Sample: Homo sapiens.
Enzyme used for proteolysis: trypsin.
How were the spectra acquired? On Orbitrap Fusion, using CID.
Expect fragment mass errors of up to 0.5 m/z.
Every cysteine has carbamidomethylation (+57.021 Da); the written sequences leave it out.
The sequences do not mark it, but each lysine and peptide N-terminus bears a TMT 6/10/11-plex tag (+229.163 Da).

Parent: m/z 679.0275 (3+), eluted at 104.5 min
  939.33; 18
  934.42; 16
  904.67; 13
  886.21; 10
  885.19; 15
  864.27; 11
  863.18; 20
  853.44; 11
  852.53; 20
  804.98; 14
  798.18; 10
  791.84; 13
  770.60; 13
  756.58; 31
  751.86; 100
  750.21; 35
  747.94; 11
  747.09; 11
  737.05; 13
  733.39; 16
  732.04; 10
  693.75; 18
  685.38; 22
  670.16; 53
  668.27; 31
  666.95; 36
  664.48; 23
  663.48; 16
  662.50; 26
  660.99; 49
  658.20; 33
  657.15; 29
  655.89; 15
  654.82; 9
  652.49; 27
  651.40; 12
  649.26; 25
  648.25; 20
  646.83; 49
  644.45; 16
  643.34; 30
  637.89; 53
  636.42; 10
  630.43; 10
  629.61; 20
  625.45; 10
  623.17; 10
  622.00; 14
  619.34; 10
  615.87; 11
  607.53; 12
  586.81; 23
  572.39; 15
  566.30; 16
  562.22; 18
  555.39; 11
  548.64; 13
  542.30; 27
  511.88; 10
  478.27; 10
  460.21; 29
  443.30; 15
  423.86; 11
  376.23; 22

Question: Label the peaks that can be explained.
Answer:
- 562.22: y4
- 649.26: y5 +S
- 750.21: y6 +T
- 934.42: y8 +AL
- 572.39: b3 +QTL
- 685.38: b4 +L
- 756.58: b5 +A
- 586.81: b9++
- 643.34: b10++ +L

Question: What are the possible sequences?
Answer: QTLLAESEALTSYSHR
Confidence in the match: 0.99